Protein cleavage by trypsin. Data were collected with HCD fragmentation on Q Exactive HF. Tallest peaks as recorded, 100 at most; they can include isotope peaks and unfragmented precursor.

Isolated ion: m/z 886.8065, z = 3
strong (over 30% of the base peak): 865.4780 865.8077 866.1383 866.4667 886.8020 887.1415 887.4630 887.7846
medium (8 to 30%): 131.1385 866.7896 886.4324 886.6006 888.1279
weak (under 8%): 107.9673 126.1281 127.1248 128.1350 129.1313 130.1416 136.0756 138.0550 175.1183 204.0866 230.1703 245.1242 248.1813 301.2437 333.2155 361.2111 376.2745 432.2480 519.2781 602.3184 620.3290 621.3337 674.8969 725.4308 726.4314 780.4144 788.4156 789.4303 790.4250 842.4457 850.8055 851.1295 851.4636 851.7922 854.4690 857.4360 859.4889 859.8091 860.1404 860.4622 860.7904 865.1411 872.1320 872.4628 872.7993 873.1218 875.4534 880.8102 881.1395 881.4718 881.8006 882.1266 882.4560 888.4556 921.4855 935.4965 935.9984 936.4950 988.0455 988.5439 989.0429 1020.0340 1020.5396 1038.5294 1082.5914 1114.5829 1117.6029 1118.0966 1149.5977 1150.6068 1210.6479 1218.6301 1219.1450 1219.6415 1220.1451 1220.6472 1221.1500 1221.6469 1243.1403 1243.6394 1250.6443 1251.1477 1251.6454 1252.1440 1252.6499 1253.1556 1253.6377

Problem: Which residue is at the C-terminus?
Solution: Residue: arginine (R).

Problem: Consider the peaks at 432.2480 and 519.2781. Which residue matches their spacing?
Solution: The distance between the peaks is 87.0301, which fits the residue mass of serine (S), 87.0320.

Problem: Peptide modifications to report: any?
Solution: Yep: a TMT 6/10/11-plex tag on the N-terminus, a TMT 6/10/11-plex tag on K14 and oxidation on M16.

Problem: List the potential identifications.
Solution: {"(+229.16)-MASTPASYGNTTTK(+229.16)PM(+15.99)GLLSR": "high"}

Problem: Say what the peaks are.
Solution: 887.14 precursor(3+) M+1, 865.81 precursor-CH4SO(3+) M+1, 865.48 precursor-CH4SO(3+), 886.80 precursor(3+), 866.14 precursor-CH4SO(3+) M+2, 866.47 precursor-CH4SO(3+) M+3, 131.14 tag reporter, 130.14 tag reporter, 126.13 tag reporter, 128.14 tag reporter, 230.17 tag ion, 129.13 tag reporter, 127.12 tag reporter, 620.33 b4, 935.50 b14(2+), 936.00 b14(2+) M+1, 881.80 precursor-H2O(3+) M+3, 361.21 b1, 881.47 precursor-H2O(3+) M+2, 881.14 precursor-H2O(3+) M+1, 725.43 y11(2+), 880.81 precursor-H2O(3+), 789.43 y7, 175.12 y1, 988.54 y17-CH4SO(2+) M+1, 875.45 b7, 936.50 b14(2+) M+2, 432.25 b2, 988.05 y17-CH4SO(2+), 1020.54 y17(2+) M+1, 1020.03 y17(2+), 788.42 b6, 1118.10 y20-CH4SO(2+) M+1, 519.28 b3, 136.08 imm(Y), 1149.60 y20(2+), 621.33 b4 M+1, 857.44 b7-H2O, 1117.60 y20-CH4SO(2+), 1038.53 b8, 989.04 y17-CH4SO(2+) M+2, 674.90 y10(2+), 602.32 b4-H2O, 245.12 y2-NH3, 333.22 a1